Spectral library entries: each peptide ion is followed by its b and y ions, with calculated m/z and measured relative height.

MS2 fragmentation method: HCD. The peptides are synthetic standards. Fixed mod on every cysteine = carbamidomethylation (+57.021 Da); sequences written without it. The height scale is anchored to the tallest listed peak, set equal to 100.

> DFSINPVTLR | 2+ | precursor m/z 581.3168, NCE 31
- 175.119 6 "y1"
- 263.103 23 "b2"
- 288.203 2 "y2"
- 293.190 3 "y5++"
- 350.135 24 "b3"
- 350.211 3 "y6++"
- 389.251 5 "y3"
- 406.753 1 "y7++"
- 463.219 1 "b4"
- 488.319 2 "y4"
- 577.262 1 "b5"
- 585.372 65 "y5"
- 699.415 100 "y6"
- 812.499 13 "y7"
- 899.531 25 "y8"

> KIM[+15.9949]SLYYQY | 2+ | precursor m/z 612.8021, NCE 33
- 182.081 53 "y1"
- 295.173 2 "b5++"
- 310.140 12 "y2"
- 389.222 8 "b3"
- 458.236 2 "b7++"
- 476.254 4 "b4"
- 589.338 34 "b5"
- 752.401 100 "b6"
- 915.464 29 "b7"
- 1043.523 5 "b8"

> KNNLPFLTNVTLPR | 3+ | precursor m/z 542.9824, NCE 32
- 175.119 6 "y1"
- 193.132 1 "y3++"
- 235.640 1 "b4++"
- 243.145 2 "b2"
- 243.655 1 "y4++"
- 272.172 21 "y2"
- 284.166 7 "b5++"
- 293.190 1 "y5++"
- 350.211 1 "y6++"
- 357.188 3 "b3"
- 357.700 1 "b6++"
- 385.256 23 "y3"
- 400.735 2 "y7++"
- 414.242 2 "b7++"
- 457.277 1 "y8++"
- 464.766 4 "b8++"
- 470.272 28 "b4"
- 486.303 100 "y4"
- 521.788 1 "b9++"
- 567.325 7 "b5"
- 571.322 4 "b10++"
- 579.338 2 "y10++"
- 585.372 27 "y5"
- 621.846 1 "b11++"
- 699.415 33 "y6"
- 714.393 39 "b6"
- 800.462 24 "y7"
- 827.477 12 "b7"
- 913.547 4 "y8"
- 928.525 3 "b8"
- 1042.568 6 "b9"
- 1060.615 1 "y9"
- 1141.636 1 "b10"
- 1157.668 1 "y10"